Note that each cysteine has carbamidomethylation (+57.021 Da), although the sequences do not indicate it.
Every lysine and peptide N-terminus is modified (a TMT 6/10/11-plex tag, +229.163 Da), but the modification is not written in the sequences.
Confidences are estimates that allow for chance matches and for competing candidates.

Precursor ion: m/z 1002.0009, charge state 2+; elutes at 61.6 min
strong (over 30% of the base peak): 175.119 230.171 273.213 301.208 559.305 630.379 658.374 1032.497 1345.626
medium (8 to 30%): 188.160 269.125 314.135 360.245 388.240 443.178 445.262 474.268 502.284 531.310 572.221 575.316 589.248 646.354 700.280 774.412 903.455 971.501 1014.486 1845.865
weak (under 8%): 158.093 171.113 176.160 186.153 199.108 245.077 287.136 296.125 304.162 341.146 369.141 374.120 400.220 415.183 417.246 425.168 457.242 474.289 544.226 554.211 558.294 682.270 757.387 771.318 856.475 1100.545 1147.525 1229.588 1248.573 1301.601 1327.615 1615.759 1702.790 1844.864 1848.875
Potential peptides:
1. ASGGGVPTDEEQATGLER (confident, 99%)
Modified residues: only the fixed ones
Formula: C79[13C]4H136N23[15N]O33
Calculated mass: 2001.9806 Da
Precursor error: +3.3 ppm
Explained intensity: 90%
Bonds covered: 17 of 17
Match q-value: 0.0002
Termini: one end was not made by the enzyme
Ions assigned:
y1 175.12
y2 304.16
y3 417.25
y4 474.27
y5 575.32
y6 646.35
y7 774.41
y8 903.46
y9 1032.50
y10 1147.53
y11 1248.57
y12 1345.63
y16 1615.76
y17 1702.79
b1 301.21
b2 388.24
b3 445.26
b4 502.28
b5 559.31
b6 658.37
b8 856.48
b9 971.50
b10 1100.55
b11 1229.59
y1-NH3 158.09
y2-NH3 287.14
y3-NH3 400.22
y4-NH3 457.24
y5-NH3 558.29
y7-NH3 757.39
y9-H2O 1014.49
y12-H2O 1327.62
a1 273.21
a2 360.25
a4 474.29
a5 531.31
a6 630.38
int GL 171.11
int PT 199.11
int DE 245.08
int PTD-H2O 296.13
int PTD 314.14
int DEE 374.12
int PTDE 443.18
int PTDEE 572.22
int PTDEEQ 700.28
cleaved tag 230.17

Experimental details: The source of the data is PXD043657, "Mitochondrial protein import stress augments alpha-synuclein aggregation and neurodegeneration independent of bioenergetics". Species: Mus musculus. Conditions of this sample: material: spinal cord, Triton X-100 insoluble fraction; extract: 0.5% Triton X-100 insoluble fraction. The proteins had been digested by trypsin. Data acquired on Orbitrap Fusion Lumos.